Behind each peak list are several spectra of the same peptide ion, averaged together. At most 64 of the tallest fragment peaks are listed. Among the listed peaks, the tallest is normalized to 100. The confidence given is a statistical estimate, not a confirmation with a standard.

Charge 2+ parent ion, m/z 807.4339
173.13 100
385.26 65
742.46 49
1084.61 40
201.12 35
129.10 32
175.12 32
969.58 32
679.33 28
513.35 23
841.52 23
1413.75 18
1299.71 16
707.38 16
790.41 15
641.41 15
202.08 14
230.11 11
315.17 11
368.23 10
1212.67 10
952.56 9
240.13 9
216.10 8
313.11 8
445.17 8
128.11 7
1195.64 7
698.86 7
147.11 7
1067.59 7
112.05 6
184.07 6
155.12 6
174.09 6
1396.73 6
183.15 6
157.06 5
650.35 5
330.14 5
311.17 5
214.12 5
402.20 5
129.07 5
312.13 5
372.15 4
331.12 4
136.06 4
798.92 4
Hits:
1. TVNSQDQVTQKPLR, probability 99%
Mods: none
Molecular formula: C67H116N22O24
Organism: Escherichia coli
Residues the ladder does not order: T1-V2, P12-L13
Ion assignments: 173.13 (a_2) | 174.09 (NS-28 internal) | 175.12 (y_1) | 184.07 (NS-18 internal) | 201.12 (b_2) | 202.08 (NS internal) | 214.12 (VN internal) | 216.10 (SQ internal) | 230.11 (TQ internal) | 312.13 (NSQ-18 internal) | 313.11 (SQD-18 internal) | 315.17 (b_3) | 330.14 (NSQ internal) | 331.12 (SQD internal) | 368.23 (y_3-17) | 372.15 (QDQ internal) | 385.26 (y_3) | 402.20 (b_4) | 445.17 (NSQD internal) | 513.35 (y_4) | 641.41 (y_5) | 650.35 (y_11^2) | 698.86 (y_12-17^2) | 707.38 (y_12^2) | 742.46 (y_6) | 798.92 (precursor-17^2) | 841.52 (y_7) | 952.56 (y_8-17) | 969.58 (y_8) | 1067.59 (y_9-17) | 1084.61 (y_9) | 1195.64 (y_10-17) | 1212.67 (y_10) | 1299.71 (y_11) | 1413.75 (y_12)

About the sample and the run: The biological material was derived from Escherichia coli. Fragmentation was carried out by HCD.